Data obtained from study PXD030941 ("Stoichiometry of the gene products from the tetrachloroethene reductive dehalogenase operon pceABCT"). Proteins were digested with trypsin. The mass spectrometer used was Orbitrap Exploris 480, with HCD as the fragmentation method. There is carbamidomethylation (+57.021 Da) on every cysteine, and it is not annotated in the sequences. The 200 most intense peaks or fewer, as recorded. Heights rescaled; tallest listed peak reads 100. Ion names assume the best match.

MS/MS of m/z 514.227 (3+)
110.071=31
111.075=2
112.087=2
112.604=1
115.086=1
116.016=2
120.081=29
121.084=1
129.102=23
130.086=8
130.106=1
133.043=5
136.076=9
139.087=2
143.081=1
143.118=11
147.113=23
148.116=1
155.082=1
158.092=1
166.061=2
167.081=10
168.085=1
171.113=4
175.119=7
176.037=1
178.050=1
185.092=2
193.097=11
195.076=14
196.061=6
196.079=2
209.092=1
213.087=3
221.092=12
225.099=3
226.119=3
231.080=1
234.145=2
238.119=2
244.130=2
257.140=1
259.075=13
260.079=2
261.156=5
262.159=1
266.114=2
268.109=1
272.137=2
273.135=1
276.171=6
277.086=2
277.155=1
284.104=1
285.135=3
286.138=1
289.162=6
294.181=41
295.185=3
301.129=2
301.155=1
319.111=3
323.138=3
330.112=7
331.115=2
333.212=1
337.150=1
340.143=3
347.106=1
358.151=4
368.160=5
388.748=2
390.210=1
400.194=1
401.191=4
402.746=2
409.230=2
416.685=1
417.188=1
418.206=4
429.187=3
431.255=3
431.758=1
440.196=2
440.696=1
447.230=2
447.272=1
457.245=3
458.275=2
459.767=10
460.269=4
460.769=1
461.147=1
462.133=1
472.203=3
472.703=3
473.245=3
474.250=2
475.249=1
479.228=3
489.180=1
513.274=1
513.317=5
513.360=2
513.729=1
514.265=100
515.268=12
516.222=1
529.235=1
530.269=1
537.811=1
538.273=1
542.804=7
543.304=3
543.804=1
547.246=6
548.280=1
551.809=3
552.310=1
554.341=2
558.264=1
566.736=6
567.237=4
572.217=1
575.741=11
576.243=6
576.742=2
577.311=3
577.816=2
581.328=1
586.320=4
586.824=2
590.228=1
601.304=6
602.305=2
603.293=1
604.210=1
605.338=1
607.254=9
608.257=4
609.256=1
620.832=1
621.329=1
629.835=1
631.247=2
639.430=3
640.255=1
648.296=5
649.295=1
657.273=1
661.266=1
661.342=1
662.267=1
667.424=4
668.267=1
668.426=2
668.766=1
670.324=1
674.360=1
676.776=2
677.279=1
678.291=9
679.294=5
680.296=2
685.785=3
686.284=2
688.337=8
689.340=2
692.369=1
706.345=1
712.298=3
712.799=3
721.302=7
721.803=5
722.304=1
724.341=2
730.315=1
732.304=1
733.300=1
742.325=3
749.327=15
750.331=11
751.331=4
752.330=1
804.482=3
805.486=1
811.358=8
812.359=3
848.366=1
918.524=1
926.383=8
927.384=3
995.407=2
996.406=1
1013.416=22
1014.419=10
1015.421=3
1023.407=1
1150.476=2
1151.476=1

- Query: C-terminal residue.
  It is arginine (R).

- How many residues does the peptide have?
  It has 13 residues.

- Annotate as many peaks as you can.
  - 175.119: y1+
- 289.162: y2+
- 418.206: y3+
- 547.246: y4+
- 648.296: y5+
- 811.358: y6+
- 926.383: y7+
- 1013.416: y8+
- 1150.476: y9+
- 575.741: y9++
- 657.273: y10++
- 685.785: y11++
- 721.302: y12++
- 171.113: b2+
- 730.315: b7+
- 158.092: y1-NH3+
- 272.137: y2-NH3+
- 400.194: y3-H2O+
- 529.235: y4-H2O+
- 995.407: y8-H2O+
- 566.736: y9-H2O++
- 676.776: y11-H2O++
- 712.298: b7-H2O+
- 143.118: a2+
- 358.151: internal GYH
- 429.187: internal AGYH
- 110.071: imm(H)
- 112.087: imm(R-NH3)
- 136.076: imm(Y)
- 111.075: imm(H) 13C
- 567.237: y9-H2O++ 13C
- 576.243: y9++ 13C
- 576.742: y9++ 13C2
- 649.295: y5+ 13C
- 677.279: y11-H2O++ 13C
- 686.284: y11++ 13C
- 721.803: y12++ 13C
- 722.304: y12++ 13C2
- 812.359: y6+ 13C
- 927.384: y7+ 13C
- 996.406: y8-H2O+ 13C
- 1014.419: y8+ 13C
- 1015.421: y8+ 13C2
- 1151.476: y9+ 13C

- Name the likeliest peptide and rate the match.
  #1 VAGYHSDYTEENR [0.99]
Further peaks fit a co-eluting peptide: RVLGQLHGGPSSCSATGTNR, 4+, precursor 514.51. Ions: y3+ 390.210, y4+ 447.230, y5+ 548.280, b5+ 554.341, b6+ 667.424, y7+ 706.345, b7+ 804.482, b9+ 918.524